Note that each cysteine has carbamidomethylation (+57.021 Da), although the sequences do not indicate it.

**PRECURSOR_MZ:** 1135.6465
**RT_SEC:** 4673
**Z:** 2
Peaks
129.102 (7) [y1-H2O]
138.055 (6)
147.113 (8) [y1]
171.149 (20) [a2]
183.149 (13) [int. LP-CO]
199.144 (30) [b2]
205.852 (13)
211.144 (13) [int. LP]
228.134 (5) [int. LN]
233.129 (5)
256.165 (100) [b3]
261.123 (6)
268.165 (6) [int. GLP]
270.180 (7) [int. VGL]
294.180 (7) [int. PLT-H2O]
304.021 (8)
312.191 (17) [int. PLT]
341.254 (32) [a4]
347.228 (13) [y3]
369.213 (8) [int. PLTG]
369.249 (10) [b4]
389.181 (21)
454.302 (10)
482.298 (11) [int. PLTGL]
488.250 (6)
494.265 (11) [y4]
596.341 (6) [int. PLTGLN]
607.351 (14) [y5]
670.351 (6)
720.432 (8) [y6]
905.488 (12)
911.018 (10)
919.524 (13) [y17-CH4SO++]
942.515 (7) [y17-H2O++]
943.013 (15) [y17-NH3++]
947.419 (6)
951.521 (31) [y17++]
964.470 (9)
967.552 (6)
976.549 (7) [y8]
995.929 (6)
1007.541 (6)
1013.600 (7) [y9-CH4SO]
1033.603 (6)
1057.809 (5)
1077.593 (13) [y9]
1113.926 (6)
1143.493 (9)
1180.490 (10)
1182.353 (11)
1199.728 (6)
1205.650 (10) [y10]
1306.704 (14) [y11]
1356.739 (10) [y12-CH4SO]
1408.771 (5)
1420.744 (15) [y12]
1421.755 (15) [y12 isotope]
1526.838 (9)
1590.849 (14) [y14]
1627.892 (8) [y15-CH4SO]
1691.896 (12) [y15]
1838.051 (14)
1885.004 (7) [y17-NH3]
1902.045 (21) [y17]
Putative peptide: VVGLPLTGLNTQTQQLLM(ox)TVK [confident, 99%]
Modifications: oxidation on M18
Formula: C100H176N26O31S
Intensity explained: 72%
Cleavages seen: 15 of 20
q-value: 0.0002
Protein match: NACHT, LRR and PYD domains-containing protein 11 (NLRP11, P59045)
Position in protein: 950-970
Residues the ladder does not order: P5-L6, G8-L9, T19-V20

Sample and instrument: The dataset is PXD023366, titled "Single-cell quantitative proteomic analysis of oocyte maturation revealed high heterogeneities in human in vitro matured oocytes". Origin (species): Homo sapiens. Single-cell label-free proteomics compared human oocytes at the germinal vesicle (immature) stage with metaphase II oocytes matured in vitro or in vivo, to describe protein changes during maturation and heterogeneity of in vitro matured oocytes. Several oocytes were often taken from the same donor. The sample: material: oocyte (single cell); time: metaphase II; treatment: in vivo maturation. The proteins were cleaved with trypsin. Measured on Q Exactive HF (HCD).